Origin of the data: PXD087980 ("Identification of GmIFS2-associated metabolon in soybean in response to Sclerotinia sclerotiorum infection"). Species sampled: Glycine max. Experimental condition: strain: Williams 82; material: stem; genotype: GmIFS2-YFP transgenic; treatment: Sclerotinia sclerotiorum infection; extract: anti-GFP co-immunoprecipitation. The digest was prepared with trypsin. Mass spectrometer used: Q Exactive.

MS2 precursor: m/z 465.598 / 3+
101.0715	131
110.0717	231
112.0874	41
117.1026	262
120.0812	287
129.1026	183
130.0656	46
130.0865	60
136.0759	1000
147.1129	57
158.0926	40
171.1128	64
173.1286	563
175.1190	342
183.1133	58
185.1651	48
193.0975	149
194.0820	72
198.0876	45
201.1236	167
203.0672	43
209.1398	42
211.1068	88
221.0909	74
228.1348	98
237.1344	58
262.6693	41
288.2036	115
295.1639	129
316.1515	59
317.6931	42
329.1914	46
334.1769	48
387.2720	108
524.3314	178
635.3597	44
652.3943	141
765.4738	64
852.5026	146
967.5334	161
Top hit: VQSLDSLQHVLR
Confidence: 99%
Monoisotopic mass: 1393.7678 Da
Backbone bonds with an ion: 9 of 11
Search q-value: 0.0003
Measured neutral mass: 1393.772 Da
Fragment annotation: 175.1190 is y1, 288.2036 is y2, 387.2720 is y3, 524.3314 is y4, 262.6693 is y4^2, 652.3943 is y5, 765.4738 is y6, 852.5026 is y7, 967.5334 is y8, 228.1348 is b2, 158.0926 is y1-17, 635.3597 is y5-17, 211.1068 is b2-17, 316.1515 is internal-SLD, 101.0715 is immonium Q, 110.0717 is immonium H, 112.0874 is immonium R-17